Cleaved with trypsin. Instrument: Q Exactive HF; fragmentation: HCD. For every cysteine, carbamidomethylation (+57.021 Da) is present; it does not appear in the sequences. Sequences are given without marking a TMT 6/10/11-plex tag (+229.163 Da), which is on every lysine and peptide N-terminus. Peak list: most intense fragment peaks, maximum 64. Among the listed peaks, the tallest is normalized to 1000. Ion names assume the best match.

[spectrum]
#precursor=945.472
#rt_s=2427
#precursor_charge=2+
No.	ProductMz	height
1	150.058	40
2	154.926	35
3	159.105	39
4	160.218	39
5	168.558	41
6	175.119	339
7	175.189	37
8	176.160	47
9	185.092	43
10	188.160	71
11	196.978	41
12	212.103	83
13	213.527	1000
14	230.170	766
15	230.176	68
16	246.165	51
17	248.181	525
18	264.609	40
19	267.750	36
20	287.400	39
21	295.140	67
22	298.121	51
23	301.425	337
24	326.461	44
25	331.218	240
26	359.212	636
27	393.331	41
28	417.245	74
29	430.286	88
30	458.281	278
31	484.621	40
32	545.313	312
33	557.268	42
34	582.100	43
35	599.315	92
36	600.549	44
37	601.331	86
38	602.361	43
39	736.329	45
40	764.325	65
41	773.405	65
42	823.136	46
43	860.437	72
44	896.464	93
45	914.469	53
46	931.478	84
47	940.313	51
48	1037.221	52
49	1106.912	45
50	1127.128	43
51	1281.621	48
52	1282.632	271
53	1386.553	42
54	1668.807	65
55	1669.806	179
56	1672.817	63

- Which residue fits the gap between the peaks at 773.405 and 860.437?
  Observed 87.032, residue mass 87.032, matched to serine (S).

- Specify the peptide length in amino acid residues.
  15 amino acid residues.

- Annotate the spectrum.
  * 175.119 = y1
* 230.170 = whole tag
* 331.218 = a1
* 359.212 = b1
* 417.245 = y3
* 430.286 = a2
* 458.281 = b2
* 545.313 = b3
* 601.331 = y5
* 773.405 = b5
* 860.437 = b6
* 931.478 = b7
* 1281.621 = y12-64

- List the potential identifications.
  EVSPMSAPNM[Oxidation]PSIER, probability 99%

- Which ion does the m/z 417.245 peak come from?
  Assignment for m/z 417.245: y3, i.e. the last 3 residues (IER), charge 1+.

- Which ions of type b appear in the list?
  b1, b2, b3, b5, b6 and b7.